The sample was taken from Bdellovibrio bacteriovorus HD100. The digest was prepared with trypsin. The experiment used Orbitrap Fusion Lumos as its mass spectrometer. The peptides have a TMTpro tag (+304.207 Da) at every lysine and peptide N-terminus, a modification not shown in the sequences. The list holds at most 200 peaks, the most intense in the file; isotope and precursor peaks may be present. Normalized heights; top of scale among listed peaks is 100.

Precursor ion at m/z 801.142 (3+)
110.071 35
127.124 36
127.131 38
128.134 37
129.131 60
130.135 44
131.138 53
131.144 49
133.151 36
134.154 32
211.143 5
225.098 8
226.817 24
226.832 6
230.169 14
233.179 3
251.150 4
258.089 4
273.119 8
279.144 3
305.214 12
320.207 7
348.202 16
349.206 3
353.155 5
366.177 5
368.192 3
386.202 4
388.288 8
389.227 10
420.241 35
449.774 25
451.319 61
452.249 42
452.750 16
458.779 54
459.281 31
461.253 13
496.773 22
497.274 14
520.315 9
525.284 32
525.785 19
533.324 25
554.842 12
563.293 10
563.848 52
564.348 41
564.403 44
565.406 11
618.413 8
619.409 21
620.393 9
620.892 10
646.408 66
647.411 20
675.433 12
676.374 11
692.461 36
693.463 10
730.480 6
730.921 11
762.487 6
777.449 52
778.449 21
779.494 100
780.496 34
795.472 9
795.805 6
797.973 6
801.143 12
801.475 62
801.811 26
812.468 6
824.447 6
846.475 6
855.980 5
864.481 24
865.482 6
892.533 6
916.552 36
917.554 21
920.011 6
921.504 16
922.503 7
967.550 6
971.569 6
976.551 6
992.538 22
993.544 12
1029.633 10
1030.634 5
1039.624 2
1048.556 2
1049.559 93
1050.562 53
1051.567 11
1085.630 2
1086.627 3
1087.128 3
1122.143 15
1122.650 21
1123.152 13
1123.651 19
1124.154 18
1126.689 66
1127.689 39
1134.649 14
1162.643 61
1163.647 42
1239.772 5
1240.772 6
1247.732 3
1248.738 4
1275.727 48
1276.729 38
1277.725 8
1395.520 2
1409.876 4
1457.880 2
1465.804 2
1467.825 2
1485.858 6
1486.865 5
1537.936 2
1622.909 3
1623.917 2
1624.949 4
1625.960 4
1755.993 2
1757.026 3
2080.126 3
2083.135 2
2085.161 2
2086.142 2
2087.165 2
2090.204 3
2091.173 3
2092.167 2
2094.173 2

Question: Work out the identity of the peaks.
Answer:
immonium H: 110.071
reporter ion: 127.124
reporter ion: 127.131
reporter ion: 128.134
reporter ion: 129.131
reporter ion: 130.135
reporter ion: 131.138
reporter ion: 131.144
reporter ion: 133.151
reporter ion: 134.154
int LP: 211.143
int HS: 225.098
int LH: 251.150
int SGAG: 273.119
cleaved tag: 305.214
int PLH: 348.202
int PLH 13C: 349.206
int HSQ: 353.155
b1: 420.241
y5-H2O++: 449.774
y1: 451.319
y5++: 458.779
y5++ 13C: 459.281
b2: 533.324
y7-H2O++: 554.842
int PLHSQ: 563.293
y7++: 563.848
y7++ 13C: 564.348
y2: 564.403
y2 13C: 565.406
a3: 618.413
y8++: 620.393
y8++ 13C: 620.892
b3: 646.408
b3 13C: 647.411
y3-NH3: 675.433
int PLHSQL: 676.374
y3: 692.461
y3 13C: 693.463
b4: 777.449
b4 13C: 778.449
y4: 779.494
y4 13C: 780.496
precursor-NH3+++: 795.472
precursor-NH3+++ 13C: 795.805
precursor+++: 801.143
b5-H2O: 846.475
b5: 864.481
b5 13C: 865.482
y5: 916.552
y5 13C: 917.554
b6: 921.504
b6 13C: 922.503
b7: 992.538
b7 13C: 993.544
y6: 1029.633
y6 13C: 1030.634
b8: 1049.559
b8 13C: 1050.562
b8 13C2: 1051.567
y7: 1126.689
y7 13C: 1127.689
a9: 1134.649
b9: 1162.643
b9 13C: 1163.647
y8: 1239.772
y8 13C: 1240.772
a10: 1247.732
a10 13C: 1248.738
b10: 1275.727
b10 13C: 1276.729
b10 13C2: 1277.725
y10: 1409.876
b12: 1485.858
b12 13C: 1486.865
y12: 1537.936
b13: 1622.909
b13 13C: 1623.917
y14: 1755.993

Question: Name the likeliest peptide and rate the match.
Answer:
1. DLLMSGAGLLPLHSQLK [99%]

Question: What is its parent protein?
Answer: Uncharacterized protein (Bd2852, Q6MJC8), residues 107 to 123.

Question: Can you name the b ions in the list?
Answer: b1, b2, b3, b4, b5, b6, b7, b8, b9, b10, b12 and b13.

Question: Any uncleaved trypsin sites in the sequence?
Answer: None were missed.

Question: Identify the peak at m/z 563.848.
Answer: mz=563.848; ion=y7++; description=the last 7 residues (PLHSQLK), charge 2+